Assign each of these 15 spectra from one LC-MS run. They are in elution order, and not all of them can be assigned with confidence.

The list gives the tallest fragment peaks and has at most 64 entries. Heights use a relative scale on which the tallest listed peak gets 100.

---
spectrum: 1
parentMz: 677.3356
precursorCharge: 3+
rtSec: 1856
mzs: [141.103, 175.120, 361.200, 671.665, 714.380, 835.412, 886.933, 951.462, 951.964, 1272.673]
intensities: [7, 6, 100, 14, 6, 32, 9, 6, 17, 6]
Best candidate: KEDTEK(cam)ERPVEVGDWR [10%] or KEDTEKERPVE(cam)VGDWR [10%] or KEDTEKE(cam)RPVEVGDWR [10%] or KEDTEKERPVEVGD(cam)WR [5%]
Assignments under the best match: 175.120 y1 | 361.200 y2 | 671.665 precursor-NH3^3 | 714.380 y11^2 | 835.412 b14^2 | 886.933 y14^2 | 951.462 y15^2

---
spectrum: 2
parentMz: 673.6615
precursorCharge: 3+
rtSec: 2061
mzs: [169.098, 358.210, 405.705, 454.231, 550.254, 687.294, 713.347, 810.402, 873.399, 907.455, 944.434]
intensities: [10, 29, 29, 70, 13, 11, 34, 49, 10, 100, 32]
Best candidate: (cam)-KEENEVSAPAPPPEEPNK [35%]
Assignments: 169.098 internal AP | 358.210 y3 | 405.705 y7^2 | 454.231 y8^2 | 550.254 internal PPPEE | 687.294 b5 | 713.347 y6 | 810.402 y7 | 873.399 b7 | 907.455 y8 | 944.434 b8

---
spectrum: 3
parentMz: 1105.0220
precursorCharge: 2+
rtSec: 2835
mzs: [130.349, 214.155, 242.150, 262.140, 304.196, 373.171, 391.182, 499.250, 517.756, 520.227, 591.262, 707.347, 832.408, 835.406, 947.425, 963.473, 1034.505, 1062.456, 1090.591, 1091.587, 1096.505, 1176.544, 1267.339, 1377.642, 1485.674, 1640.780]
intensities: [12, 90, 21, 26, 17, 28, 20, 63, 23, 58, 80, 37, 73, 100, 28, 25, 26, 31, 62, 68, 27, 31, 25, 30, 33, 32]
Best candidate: (cam)-ALQEAHQQALDDLQAEEDK [70%]
Assignments: 214.155 a2 | 242.150 b2 | 262.140 y2 | 373.171 y3-H2O | 391.182 y3 | 499.250 b4 | 517.756 b9^2 | 520.227 y4 | 591.262 y5 | 707.347 b6 | 832.408 y7 | 835.406 b7 | 947.425 y8 | 963.473 b8 | 1034.505 b9 | 1062.456 y9 | 1096.505 precursor-NH3^2 | 1377.642 b12 | 1485.674 y13-NH3

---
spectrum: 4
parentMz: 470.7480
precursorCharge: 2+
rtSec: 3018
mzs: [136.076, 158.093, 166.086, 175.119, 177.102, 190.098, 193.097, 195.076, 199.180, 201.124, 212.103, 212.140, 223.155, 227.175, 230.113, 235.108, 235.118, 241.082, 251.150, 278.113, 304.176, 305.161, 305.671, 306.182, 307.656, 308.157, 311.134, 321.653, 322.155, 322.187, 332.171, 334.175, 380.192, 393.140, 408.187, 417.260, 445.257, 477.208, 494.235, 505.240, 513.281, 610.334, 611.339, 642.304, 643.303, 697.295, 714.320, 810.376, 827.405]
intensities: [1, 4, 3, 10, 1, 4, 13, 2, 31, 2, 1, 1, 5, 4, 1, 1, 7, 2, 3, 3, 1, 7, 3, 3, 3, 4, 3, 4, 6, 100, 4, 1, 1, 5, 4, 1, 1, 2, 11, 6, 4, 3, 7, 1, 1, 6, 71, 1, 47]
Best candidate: ILYGD(cam)FR [70%]
Assignments: 136.076 immonium Y | 158.093 y1-NH3 | 175.119 y1 | 199.180 a2 | 227.175 b2 | 304.176 y2-H2O | 305.161 y2-NH3 | 322.187 y2 | 334.175 internal LYG | 393.140 internal YGD(cam) | 477.208 y3-NH3 | 494.235 y3 | 697.295 y5-NH3 | 714.320 y5 | 810.376 y6-NH3 | 827.405 y6

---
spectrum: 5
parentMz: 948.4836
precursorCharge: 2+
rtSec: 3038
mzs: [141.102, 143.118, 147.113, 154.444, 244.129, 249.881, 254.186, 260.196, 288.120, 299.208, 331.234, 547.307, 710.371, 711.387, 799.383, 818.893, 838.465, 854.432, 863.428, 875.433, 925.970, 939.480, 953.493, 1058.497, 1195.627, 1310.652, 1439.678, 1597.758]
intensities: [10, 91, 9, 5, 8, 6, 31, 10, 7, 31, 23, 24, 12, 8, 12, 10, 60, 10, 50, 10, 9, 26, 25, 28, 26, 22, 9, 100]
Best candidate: (cam)-LKGTEDELDKYSEALK [85%]
Calculated monoisotopic mass: 1894.9524 Da
Intensity explained: 90%
Cleavages seen: 12 of 15
Assignments: 143.118 a1 | 147.113 y1 | 244.129 internal DK | 260.196 y2 | 288.120 internal GTE | 299.208 b2 | 331.234 y3 | 547.307 y5 | 710.371 y6 | 799.383 y14^2 | 818.893 b14^2 | 838.465 y7 | 854.432 y15-H2O^2 | 863.428 y15^2 | 875.433 b15^2 | 939.480 precursor-H2O^2 | 953.493 y8 | 1058.497 b9 | 1195.627 y10 | 1310.652 y11 | 1439.678 y12 | 1597.758 y14

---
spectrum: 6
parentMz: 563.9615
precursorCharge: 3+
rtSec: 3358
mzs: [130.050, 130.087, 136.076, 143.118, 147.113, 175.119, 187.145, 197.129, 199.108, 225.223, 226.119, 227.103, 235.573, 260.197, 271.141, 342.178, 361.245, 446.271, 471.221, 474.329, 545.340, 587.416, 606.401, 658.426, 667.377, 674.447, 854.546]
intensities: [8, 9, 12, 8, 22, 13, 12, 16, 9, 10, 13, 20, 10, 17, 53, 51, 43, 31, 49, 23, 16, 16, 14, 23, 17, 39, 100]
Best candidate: (cam)-VNAESTENNSLLTIK [75%]
Assignments: 130.087 y1-NH3 | 147.113 y1 | 260.197 y2 | 271.141 b2 | 342.178 b3 | 361.245 y3 | 471.221 b4 | 474.329 y4 | 587.416 y5 | 674.447 y6

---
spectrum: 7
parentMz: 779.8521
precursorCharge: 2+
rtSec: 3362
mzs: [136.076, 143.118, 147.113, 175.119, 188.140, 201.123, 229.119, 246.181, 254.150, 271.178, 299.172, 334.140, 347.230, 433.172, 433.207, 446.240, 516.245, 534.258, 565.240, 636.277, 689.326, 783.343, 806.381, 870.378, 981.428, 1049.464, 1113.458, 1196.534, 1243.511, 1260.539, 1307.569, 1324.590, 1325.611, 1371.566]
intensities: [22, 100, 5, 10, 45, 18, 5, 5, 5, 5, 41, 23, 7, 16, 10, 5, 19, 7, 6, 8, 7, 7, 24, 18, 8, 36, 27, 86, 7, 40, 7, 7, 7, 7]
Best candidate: (cam)-IQFNESFAEM(ox)NR [70%]
Assignments: 143.118 a1 | 175.119 y1 | 271.178 a2 | 299.172 b2 | 446.240 b3 | 565.240 y4 | 636.277 y5 | 689.326 b5 | 783.343 y6 | 806.381 y7-CH4SO | 870.378 y7 | 1049.464 y9-CH4SO | 1113.458 y9 | 1196.534 y10-CH4SO | 1243.511 y10-NH3 | 1260.539 y10 | 1324.590 y11-CH4SO | 1371.566 y11-NH3

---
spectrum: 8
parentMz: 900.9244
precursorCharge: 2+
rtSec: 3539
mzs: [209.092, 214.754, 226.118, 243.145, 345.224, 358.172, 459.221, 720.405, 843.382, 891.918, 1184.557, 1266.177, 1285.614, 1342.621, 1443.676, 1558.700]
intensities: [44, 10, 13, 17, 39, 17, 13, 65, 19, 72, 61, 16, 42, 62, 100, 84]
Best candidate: NKDTGTYE(cam)DFVEGLR [45%] or NKDTGTYED(cam)FVEGLR [30%]
Assignments under the best match: 226.118 b2-NH3 | 243.145 b2 | 345.224 y3 | 358.172 b3 | 459.221 b4 | 720.405 y6 | 891.918 precursor-H2O^2 | 1184.557 y9 | 1285.614 y10 | 1342.621 y11 | 1443.676 y12 | 1558.700 y13

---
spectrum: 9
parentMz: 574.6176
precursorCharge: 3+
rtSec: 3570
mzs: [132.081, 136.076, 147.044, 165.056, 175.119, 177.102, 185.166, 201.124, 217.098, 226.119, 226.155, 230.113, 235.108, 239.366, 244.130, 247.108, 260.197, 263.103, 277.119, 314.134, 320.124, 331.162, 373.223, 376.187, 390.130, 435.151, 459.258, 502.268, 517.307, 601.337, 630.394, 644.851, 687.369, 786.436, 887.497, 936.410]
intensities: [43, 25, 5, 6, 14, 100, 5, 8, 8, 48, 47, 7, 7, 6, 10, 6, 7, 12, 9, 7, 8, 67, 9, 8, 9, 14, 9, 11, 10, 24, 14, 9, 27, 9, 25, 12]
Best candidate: (cam)-FDDPKFEVIDKPQS [35%]
Assignments: 177.102 a1 | 314.134 y3-NH3 | 320.124 b2 | 331.162 y3 | 373.223 internal PKF | 376.187 internal FEV | 435.151 b3 | 459.258 y4 | 502.268 internal PKFE | 601.337 internal PKFEV | 687.369 y6 | 786.436 y7 | 936.410 b7

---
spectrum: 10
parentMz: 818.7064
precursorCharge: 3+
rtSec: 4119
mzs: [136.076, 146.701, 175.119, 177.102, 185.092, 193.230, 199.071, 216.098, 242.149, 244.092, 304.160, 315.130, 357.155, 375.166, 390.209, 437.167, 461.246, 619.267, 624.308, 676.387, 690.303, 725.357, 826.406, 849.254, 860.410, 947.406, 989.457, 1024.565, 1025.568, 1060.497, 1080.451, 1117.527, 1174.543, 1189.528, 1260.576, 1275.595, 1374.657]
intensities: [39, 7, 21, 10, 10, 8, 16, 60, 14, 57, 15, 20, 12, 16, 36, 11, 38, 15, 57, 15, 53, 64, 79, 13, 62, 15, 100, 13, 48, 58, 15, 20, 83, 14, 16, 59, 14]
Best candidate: (cam)-GEASDYATLDVTGGAYTTYASQR [40%] or GE(cam)ASDYATLDVTGGAYTTYASQR [25%]
Assignments under the best match: 136.076 immonium Y | 175.119 y1 | 216.098 a2 | 244.092 b2 | 315.130 b3 | 390.209 y3 | 437.167 internal ASDY | 461.246 y4 | 624.308 y5 | 725.357 y6 | 826.406 y7 | 947.406 b9-H2O | 1060.497 y9 | 1080.451 b10 | 1117.527 y10 | 1174.543 y11 | 1275.595 y12 | 1374.657 y13

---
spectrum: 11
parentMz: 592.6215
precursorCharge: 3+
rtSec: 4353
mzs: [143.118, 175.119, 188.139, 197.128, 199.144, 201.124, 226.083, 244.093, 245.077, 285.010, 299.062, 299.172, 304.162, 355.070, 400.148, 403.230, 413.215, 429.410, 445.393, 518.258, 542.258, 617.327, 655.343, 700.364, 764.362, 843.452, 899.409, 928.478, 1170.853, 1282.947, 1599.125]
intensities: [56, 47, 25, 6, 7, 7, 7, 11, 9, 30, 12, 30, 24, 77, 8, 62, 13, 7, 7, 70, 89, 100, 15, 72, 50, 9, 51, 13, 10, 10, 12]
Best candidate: (cam)-LQNEIEDLM(ox)VDVER [75%]
Assignments: 143.118 a1 | 175.119 y1 | 226.083 internal NE-H2O | 244.093 internal NE | 245.077 internal ED | 299.172 b2 | 304.162 y2 | 403.230 y3 | 413.215 b3 | 518.258 y4 | 542.258 b4 | 617.327 y5 | 655.343 b5 | 700.364 y6-CH4SO | 764.362 y6 | 899.409 b7 | 928.478 y8-CH4SO

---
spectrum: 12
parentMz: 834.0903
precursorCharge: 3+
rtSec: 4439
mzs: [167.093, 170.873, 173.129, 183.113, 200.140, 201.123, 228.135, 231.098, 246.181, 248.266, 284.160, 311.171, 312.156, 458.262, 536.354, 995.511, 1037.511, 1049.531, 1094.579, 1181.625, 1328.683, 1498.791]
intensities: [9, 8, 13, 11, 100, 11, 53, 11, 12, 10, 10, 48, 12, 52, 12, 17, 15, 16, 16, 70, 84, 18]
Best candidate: NLTVTETQDAVFSVELTH(cam)PDVK [35%] or NLTVTETQDAVFSVE(cam)LTHPDVK [5%]
Assignments under the best match: 173.129 internal TV-CO | 183.113 internal TV-H2O | 200.140 a2 | 201.123 internal TV | 228.135 b2 | 231.098 internal TE | 246.181 y2 | 311.171 b3-H2O | 312.156 b3-NH3 | 458.262 y4 | 995.511 y8 | 1094.579 y9 | 1181.625 y10 | 1328.683 y11 | 1498.791 y13

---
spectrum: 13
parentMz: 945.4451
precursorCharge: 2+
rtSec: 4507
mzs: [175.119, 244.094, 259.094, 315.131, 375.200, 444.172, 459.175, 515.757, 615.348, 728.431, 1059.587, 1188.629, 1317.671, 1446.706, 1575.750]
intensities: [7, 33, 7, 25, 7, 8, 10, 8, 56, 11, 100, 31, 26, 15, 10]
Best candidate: (cam)-GEAEEEEPFSLPLTER [70%]
Assignments: 175.119 y1 | 244.094 b2 | 259.094 internal EE | 315.131 b3 | 444.172 b4 | 459.175 internal EAEE | 615.348 y5 | 728.431 y6 | 1059.587 y9 | 1188.629 y10 | 1317.671 y11 | 1446.706 y12 | 1575.750 y13

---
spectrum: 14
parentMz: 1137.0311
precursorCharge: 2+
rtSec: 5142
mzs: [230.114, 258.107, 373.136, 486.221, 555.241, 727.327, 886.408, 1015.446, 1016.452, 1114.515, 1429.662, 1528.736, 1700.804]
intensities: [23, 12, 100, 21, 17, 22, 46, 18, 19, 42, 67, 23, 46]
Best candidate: (cam)-AEDLSATVTDVVEGQEYSFR [35%]
Assignments: 230.114 a2 | 258.107 b2 | 373.136 b3 | 486.221 b4 | 555.241 b5-H2O | 727.327 b7-H2O | 886.408 y7 | 1015.446 y8 | 1016.452 y8 isotope | 1114.515 y9 | 1429.662 y12 | 1528.736 y13 | 1700.804 y15

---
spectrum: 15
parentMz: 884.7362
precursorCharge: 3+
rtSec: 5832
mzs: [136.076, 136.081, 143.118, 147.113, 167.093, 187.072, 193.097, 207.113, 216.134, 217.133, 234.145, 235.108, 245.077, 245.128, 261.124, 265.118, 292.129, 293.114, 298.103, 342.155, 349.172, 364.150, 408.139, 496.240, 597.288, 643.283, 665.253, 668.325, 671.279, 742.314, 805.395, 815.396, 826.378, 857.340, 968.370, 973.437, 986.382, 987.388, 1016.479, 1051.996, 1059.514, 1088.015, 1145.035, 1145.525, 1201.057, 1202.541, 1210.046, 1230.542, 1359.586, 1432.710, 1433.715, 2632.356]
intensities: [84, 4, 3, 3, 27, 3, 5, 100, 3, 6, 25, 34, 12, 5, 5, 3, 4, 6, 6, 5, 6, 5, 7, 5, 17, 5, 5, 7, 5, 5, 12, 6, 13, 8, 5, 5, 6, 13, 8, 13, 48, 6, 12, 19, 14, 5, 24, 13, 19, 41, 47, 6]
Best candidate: AYEDAAEEFH(cam)PYIPFFATFDSK [55%] or AYEDAAEE(cam)FHPYIPFFATFDSK [10%] or AYEDAAE(cam)EFHPYIPFFATFDSK [10%]
Assignments under the best match: 136.076 immonium Y | 147.113 y1 | 187.072 internal DA | 207.113 a2 | 216.134 y2-H2O | 217.133 internal PF-CO | 234.145 y2 | 235.108 b2 | 245.077 internal ED | 245.128 internal PF | 261.124 internal PY | 265.118 internal YE-CO | 293.114 internal YE | 342.155 internal FH(cam) | 349.172 y3 | 364.150 b3 | 408.139 internal YED | 496.240 y4 | 597.288 y5 | 668.325 y6 | 805.395 y13-NH3^2 | 815.396 y7 | 1016.479 y16^2 | 1051.996 y17^2 | 1059.514 y9 | 1145.035 y19^2 | 1432.710 y12 | 1433.715 y12 isotope

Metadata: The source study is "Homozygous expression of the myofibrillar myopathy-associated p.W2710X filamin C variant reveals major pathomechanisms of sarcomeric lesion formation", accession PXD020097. The sample derives from Mus musculus. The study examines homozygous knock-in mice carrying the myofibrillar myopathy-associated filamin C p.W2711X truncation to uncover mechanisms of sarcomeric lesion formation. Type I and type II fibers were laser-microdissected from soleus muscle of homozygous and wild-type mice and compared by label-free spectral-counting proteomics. enzyme=trypsin. Instrument = Q Exactive.